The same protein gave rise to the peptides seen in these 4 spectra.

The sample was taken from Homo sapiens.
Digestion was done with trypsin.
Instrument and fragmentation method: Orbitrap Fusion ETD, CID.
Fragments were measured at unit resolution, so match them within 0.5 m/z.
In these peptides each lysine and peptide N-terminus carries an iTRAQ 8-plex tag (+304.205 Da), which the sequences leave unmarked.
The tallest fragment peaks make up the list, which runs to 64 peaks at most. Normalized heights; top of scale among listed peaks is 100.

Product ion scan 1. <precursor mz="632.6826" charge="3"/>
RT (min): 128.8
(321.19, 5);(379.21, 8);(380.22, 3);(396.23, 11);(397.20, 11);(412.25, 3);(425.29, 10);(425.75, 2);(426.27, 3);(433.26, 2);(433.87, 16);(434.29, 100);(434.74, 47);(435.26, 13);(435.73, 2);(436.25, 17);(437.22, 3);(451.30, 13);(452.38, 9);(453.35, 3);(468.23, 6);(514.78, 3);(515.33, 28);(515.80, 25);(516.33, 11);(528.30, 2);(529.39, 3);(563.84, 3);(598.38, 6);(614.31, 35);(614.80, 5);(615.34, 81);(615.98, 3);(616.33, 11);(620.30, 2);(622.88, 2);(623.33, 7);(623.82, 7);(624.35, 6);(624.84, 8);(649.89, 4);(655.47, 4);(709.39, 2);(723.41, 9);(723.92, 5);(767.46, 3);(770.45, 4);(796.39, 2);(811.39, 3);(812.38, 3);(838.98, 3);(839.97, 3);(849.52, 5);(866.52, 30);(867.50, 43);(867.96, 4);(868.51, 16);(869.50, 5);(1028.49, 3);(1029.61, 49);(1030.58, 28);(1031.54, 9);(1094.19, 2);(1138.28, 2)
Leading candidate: FLSDVYPDGFK [confident, 99%]
Assignments:
b5(2+)	433.87
y5(2+)	434.74
y1	451.30
b6(2+)	515.33
b7(2+)	563.84
y2	598.38
y8(2+)	622.88
b9(2+)	649.89
y3	655.47
b4	767.46
y4	770.45
b5	866.52
y5	867.50
b6	1029.61

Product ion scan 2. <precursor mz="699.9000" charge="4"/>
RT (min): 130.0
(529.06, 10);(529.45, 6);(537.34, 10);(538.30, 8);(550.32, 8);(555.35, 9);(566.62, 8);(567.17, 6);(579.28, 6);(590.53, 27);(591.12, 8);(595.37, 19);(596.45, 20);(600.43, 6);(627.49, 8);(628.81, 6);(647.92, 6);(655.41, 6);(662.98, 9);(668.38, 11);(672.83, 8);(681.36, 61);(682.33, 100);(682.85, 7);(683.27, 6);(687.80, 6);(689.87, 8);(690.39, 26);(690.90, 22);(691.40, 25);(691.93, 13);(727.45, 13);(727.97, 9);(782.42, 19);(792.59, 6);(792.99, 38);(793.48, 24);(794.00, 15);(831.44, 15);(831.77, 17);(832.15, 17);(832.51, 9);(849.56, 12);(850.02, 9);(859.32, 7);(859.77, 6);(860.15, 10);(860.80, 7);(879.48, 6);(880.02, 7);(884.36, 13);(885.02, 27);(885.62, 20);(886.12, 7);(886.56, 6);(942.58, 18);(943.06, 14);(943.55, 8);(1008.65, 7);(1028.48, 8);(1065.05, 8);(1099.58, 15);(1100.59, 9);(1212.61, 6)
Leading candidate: SYLNMDAIMEAIKKTR [confident, 99%]
Assignments:
b2-18	537.34
b2	555.35
y10(3+)	590.53
y5(2+)	627.49
b3	668.38
y3-18	690.39
b4	782.42
y8(2+)	792.99
y9(2+)	849.56
y10(2+)	885.02
y11(2+)	942.58
b6	1028.48
y13(2+)	1065.05
b7	1099.58
b7 iso1	1100.59
b8	1212.61

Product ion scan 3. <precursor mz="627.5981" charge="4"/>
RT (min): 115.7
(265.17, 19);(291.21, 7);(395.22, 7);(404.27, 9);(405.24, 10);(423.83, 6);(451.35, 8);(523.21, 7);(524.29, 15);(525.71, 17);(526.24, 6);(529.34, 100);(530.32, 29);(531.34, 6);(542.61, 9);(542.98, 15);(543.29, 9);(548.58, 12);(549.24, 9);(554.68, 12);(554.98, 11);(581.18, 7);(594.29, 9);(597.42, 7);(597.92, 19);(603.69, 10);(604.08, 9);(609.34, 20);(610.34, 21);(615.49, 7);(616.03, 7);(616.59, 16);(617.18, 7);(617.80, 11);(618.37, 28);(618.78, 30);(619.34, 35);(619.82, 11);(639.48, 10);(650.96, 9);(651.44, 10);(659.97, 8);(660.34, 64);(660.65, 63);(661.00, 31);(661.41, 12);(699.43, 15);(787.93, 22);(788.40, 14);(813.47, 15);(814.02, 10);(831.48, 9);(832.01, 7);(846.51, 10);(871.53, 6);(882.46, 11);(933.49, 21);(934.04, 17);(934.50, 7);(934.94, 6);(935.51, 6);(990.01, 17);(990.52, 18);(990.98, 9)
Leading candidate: VYAEDPYKSFGLPSIGR [confident, 99%]
Assignments:
b1	404.27
y8(2+)	423.83
y5	529.34
y5 iso1	530.32
y12(3+)	542.98
y13(3+)	581.18
a3	610.34
y7	699.43
b8(2+)	787.93
y12(2+)	813.47
b9(2+)	831.48
y8	846.51
b5	882.46
y9 or b11(2+)	933.49
b12(2+)	990.52

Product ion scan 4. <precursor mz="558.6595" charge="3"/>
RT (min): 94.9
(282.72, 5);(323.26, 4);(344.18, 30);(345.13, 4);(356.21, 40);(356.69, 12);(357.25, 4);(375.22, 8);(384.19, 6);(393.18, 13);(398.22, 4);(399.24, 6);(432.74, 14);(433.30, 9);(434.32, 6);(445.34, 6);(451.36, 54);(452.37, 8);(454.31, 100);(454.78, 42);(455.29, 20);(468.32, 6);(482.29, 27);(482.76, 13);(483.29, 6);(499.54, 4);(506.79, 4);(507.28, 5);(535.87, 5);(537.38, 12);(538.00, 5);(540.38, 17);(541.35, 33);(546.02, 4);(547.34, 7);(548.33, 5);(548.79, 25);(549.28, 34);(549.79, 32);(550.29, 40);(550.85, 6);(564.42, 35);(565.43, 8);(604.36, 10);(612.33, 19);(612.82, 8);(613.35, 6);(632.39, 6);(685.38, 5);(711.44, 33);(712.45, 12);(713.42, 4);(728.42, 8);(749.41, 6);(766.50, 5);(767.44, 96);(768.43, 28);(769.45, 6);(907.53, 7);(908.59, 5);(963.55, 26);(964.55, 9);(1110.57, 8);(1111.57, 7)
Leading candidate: EIGYPVM(ox)IK [confident, 99%]
Assignments:
y2(2+)	282.72
y3(2+)	356.21
b4-18(2+)	375.22
b4(2+)	384.19
b5(2+)	432.74
y1	451.36
y1 iso1	452.37
y5(2+)	454.31
b6(2+)	482.29
y6(2+)	535.87
y2	564.42
y2 iso1	565.43
b3	604.36
b8(2+)	612.33
y3	711.44
y3 iso1	712.45
b4-18	749.41
b4	767.44
b4 iso1	768.43
y5	907.53
y5 iso1	908.59
b6	963.55
b6 iso1	964.55
b7	1110.57

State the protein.
Propionyl-CoA carboxylase alpha chain, mitochondrial (PCCA, P05165).

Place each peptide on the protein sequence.
SYLNMDAIMEAIKKTR (120-135), EIGYPVMIK (211-219), VYAEDPYKSFGLPSIGR (400-416), FLSDVYPDGFK (503-513).

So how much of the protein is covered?
The peptides include 53 of the 728 residues of the protein (7%).